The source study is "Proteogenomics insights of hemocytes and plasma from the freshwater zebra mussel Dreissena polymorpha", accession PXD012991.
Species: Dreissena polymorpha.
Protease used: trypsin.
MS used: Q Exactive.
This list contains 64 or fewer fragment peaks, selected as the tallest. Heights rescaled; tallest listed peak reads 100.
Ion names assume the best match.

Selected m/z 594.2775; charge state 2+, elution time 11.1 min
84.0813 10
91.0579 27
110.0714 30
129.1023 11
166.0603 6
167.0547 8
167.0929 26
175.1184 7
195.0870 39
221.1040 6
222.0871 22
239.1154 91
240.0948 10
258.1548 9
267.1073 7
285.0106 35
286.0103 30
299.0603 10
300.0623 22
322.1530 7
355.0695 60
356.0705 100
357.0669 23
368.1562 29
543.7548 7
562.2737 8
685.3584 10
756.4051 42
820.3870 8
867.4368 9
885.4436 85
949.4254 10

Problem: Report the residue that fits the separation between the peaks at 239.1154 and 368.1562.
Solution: Peak-to-peak difference 129.0408; matches glutamate (E), residue mass 129.0426.

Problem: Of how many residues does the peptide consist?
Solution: Residues: 10.

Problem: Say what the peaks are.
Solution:
175.1184	y_1 +R
322.1530	y_2 +M[Oxidation]
820.3870	y_7
949.4254	y_8 +E
543.7548	y_9²⁺ +H
239.1154	b_2 +TH
368.1562	b_3 +E
258.1548	y_2-CH4SO
685.3584	y_6-CH4SO
885.4436	y_8-CH4SO
221.1040	b_2-H2O
562.2737	parent-CH4SO²⁺
110.0714	H immonium

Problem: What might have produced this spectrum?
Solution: THEAQVAEM[Oxidation]R (0.99)

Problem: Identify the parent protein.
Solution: Myosin motor domain-containing protein (DPMN_026642, A0A9D4RDQ0), residues 1082 to 1091 (not unique: other genes encoding it, 1).